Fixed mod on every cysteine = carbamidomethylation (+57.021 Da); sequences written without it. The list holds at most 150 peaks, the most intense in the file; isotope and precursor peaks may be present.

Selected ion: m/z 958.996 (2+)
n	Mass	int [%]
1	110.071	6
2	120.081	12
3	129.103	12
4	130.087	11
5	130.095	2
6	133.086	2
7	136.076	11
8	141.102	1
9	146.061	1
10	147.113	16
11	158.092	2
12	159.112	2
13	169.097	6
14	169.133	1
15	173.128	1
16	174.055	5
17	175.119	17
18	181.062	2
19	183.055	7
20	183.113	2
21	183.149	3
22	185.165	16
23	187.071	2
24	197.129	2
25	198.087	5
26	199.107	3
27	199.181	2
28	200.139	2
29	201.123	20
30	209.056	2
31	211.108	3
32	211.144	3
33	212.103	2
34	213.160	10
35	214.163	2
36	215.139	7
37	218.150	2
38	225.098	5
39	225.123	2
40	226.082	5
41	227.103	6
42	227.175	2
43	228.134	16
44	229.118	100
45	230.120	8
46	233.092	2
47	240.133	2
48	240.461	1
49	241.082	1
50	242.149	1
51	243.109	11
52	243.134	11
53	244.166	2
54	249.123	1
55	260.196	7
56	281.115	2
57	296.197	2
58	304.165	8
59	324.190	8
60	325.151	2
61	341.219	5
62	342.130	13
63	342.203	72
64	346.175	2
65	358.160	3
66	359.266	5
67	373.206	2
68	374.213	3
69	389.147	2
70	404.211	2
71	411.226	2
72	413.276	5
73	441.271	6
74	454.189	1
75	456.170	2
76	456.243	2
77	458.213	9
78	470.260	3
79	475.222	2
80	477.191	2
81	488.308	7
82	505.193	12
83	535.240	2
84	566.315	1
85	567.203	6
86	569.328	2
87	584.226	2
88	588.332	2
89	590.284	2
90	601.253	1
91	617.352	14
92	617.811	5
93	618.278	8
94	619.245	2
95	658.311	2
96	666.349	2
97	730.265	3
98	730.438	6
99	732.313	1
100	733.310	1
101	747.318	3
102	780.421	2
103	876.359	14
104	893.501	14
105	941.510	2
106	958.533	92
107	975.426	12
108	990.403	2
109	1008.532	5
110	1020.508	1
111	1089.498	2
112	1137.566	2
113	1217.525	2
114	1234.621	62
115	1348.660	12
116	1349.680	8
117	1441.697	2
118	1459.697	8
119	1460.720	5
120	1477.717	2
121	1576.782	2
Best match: VELVQNPEDYIEEVIK
Match probability: 99%
Alternatives: nothing close
Modified residues: none
Elemental formula: C86H137N19O30
Matched intensity: 63%
Bonds covered: 14 of 15
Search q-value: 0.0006
Measured neutral mass: 1915.977 Da
Residues whose order the peaks leave open: V1-E2
Interpreted peaks:
147.11  y1+
260.20  y2+
359.27  y3+
488.31  y4+
617.35  y5+
730.44  y6+
893.50  y7+
1008.53  y8+
1137.57  y9+
1234.62  y10+
617.81  y10++
1348.66  y11+
229.12  b2+
342.20  b3+
441.27  b4+
569.33  b5+
780.42  b7+
129.10  y1-H2O+
130.09  y1-NH3+
1459.70  y12-NH3+
211.11  b2-H2O+
324.19  b3-H2O+
666.35  b6-NH3+
201.12  a2+
413.28  a4+
185.17  internal LV-CO
199.11  internal PE-CO
200.14  internal VQ-CO
212.10  internal NP
213.16  internal LV
215.14  internal EL-CO
225.12  internal EL-H2O
227.10  internal PE
228.13  internal VQ
243.11  internal QN
243.13  internal EL
341.22  internal LVQ
342.13  internal PED
358.16  internal EEV
456.17  internal NPED
470.26  internal ELVQ
505.19  internal PEDY
535.24  internal YIEE
618.28  internal PEDYI
747.32  internal PEDYIE
136.08  imm(Y)
214.16  internal LV isotope
230.12  b2+ isotope

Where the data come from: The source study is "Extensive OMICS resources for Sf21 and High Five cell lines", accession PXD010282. The study's record names Spodoptera frugiperda and Trichoplusia ni. Conditions of this sample: strain: Sf21; material: cells; extract: tryptic peptides, high pH reversed-phase prefractionated; method: MaxQuant Andromeda peak list, HCD FTMS. Digestion enzyme: trypsin. Peaks come from MaxQuant's processed lists, in which most multiply charged fragments are given as 1+.